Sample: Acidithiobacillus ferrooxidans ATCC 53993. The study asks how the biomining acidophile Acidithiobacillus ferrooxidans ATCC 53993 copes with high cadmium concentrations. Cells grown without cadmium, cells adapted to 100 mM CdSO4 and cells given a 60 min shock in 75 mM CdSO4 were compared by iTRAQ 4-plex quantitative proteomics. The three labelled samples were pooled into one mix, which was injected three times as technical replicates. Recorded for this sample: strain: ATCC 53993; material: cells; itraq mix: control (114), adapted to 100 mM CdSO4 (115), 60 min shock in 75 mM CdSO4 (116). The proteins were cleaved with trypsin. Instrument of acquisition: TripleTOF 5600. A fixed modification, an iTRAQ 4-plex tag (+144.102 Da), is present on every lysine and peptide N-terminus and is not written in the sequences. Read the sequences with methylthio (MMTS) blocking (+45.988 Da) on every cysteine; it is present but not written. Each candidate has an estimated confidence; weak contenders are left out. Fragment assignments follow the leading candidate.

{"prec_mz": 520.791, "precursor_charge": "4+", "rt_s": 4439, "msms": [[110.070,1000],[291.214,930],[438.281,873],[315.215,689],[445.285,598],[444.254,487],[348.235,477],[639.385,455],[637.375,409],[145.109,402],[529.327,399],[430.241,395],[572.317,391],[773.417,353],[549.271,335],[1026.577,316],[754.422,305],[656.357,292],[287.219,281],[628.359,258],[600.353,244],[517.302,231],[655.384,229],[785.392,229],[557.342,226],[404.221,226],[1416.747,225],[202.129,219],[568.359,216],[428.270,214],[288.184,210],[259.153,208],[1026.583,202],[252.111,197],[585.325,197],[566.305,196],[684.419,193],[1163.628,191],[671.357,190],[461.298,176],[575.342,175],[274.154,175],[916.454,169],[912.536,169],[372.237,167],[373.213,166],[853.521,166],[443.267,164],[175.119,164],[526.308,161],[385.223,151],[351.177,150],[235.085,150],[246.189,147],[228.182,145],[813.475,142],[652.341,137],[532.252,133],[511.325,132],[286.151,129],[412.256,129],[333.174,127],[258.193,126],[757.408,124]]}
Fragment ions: imm(H) = 110.070 | cleaved tag = 145.109 | b1 = 202.129 | a2 = 287.219 | y1 = 291.214 | b2 = 315.215 | y2 = 348.235 | int(VHN) = 351.177 | y3 = 445.285 | b4 = 511.325 | int(VEM(ox)R) = 532.252 | b5 = 568.359 | b6-H2O = 637.375 | b6 = 655.384 | y5-CH4SO = 684.419 | b8 = 853.521 | y7-CH4SO = 912.536 | y8-CH4SO = 1026.577 | y9-CH4SO = 1163.628
Possible peptides:
  GIPVGSVVHNVEM(ox)RPGK (99%)
Modifications: oxidation on M13
Theoretical neutral mass: 2079.1503 Da
Matched intensity: 40%
Bonds covered: 9 of 16
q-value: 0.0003
From protein: Large ribosomal subunit protein uL2 (rplB, B5ELY2)
Neutral mass: 2079.135 Da
Order taken from the database: P3-V4, H9-R14